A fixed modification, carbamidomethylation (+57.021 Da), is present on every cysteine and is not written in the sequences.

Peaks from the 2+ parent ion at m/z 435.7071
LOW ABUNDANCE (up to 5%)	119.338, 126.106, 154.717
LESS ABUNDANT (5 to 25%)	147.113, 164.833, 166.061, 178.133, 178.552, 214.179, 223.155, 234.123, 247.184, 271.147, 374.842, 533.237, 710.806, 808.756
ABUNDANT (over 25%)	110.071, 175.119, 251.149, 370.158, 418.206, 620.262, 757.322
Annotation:
y1: 175.119
y3: 418.206
y4: 533.237
y5: 620.262
y6: 757.322
b2: 251.149
y6-H2O²⁺: 370.158
a2: 223.155
imm(H): 110.071
Sequences that fit:
#1 LHSDQDR | 0.90
#2 IHSDQDR | 0.10
Modifications: none
Monoisotopic mass: 869.3991 Da
Precursor mass error: +0.6 ppm
Matched intensity: 73%
Cleavages seen: 5 of 6
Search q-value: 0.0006
Measured neutral mass: 869.400 Da
Order taken from the database: Q5-D6

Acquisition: Proteins were subjected to digestion with trypsin. The instrument in this experiment was Orbitrap Fusion Lumos.